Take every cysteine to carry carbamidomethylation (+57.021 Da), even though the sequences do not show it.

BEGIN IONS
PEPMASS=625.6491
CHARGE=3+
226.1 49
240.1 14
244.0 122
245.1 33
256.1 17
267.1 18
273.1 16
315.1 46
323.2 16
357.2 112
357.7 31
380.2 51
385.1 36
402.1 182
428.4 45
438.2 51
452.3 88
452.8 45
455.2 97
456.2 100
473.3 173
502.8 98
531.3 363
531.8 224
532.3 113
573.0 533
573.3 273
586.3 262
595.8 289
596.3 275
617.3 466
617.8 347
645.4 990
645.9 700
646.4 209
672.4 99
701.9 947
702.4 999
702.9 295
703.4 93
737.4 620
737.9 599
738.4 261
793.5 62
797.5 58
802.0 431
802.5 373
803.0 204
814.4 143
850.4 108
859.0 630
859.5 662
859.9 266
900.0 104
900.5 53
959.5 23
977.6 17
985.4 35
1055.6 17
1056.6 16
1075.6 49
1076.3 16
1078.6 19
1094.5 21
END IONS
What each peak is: y_7 (802.5) | y_8++ (452.3) | y_9++ (502.8) | y_10++ (531.3) | y_11++ (595.8) | y_12++ (645.4) | y_13++ (701.9) | y_14++ (737.4) | y_15++ (802.0) | y_16++ (859.0) | y_16+++ (573.0) | b_3 (273.1) | b_4 (402.1) | b_5 (473.3) | b_6 (586.3) | b_8 (814.4) | b_13++ (672.4) | b_4-NH3 (385.1) | b_5-H2O (455.2) | b_5-NH3 (456.2) | b_8-NH3 (797.5)
Hits:
1) SANEAIVEGTTNRGQTAR, 0.99
Calculated monoisotopic mass: 1873.9242 Da | Mass error: +0.7 ppm | Share of listed intensity explained: 48% | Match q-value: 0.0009

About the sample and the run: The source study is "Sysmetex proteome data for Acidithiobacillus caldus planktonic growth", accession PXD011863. The origin of the sample is Acidithiobacillus caldus. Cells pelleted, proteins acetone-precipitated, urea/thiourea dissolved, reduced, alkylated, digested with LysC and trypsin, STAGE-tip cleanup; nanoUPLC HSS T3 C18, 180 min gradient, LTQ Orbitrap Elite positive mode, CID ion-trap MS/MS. Sample details: material: planktonic cells. Proteins were subjected to digestion with trypsin. MS/MS acquired on LTQ Orbitrap Elite. Fragment masses are of low resolution, good to about 0.5 m/z.